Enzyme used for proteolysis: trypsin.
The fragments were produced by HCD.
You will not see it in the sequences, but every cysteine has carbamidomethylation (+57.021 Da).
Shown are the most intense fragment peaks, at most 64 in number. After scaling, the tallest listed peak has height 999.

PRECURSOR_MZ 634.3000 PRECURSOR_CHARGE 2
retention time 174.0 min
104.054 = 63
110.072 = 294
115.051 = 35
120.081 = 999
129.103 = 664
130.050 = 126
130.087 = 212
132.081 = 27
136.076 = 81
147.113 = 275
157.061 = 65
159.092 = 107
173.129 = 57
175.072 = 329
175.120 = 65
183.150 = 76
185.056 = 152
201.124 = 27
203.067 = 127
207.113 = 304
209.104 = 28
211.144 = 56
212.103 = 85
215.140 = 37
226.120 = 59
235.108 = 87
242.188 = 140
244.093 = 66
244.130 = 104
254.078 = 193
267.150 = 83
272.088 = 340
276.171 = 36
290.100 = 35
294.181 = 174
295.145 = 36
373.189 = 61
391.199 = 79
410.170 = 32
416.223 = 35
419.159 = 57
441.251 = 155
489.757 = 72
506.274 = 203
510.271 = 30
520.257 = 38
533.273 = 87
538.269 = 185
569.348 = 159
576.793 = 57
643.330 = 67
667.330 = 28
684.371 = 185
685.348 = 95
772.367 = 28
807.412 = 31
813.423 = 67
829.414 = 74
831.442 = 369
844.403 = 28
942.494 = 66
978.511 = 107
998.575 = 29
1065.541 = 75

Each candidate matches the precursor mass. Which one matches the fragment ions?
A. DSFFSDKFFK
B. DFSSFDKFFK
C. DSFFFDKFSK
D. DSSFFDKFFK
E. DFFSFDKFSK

D (DSSFFDKFFK). Matched b and y ions per candidate: 9 for A, 8 for B, 5 for C, 14 for D and 3 for E.

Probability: 0.90
Assignments: 120.08 -> F immonium, 129.10 -> y1-H2O, 130.09 -> y1-NH3, 147.11 -> y1, 175.07 -> a2, 185.06 -> b2-H2O, 203.07 -> b2, 207.11 -> internal SF-CO, 235.11 -> internal SF, 244.13 -> internal DK, 267.15 -> internal FF-CO, 272.09 -> b3-H2O, 276.17 -> y2-H2O, 290.10 -> b3, 294.18 -> y2, 295.15 -> internal FF, 391.20 -> internal FDK, 410.17 -> internal FFD, 416.22 -> y6^2+, 419.16 -> b4-H2O, 441.25 -> y3, 489.76 -> y7^2+, 533.27 -> y8^2+, 538.27 -> internal FFDK, 569.35 -> y4, 576.79 -> y9^2+, 684.37 -> y5, 813.42 -> y6-H2O, 831.44 -> y6, 978.51 -> y7, 1065.54 -> y8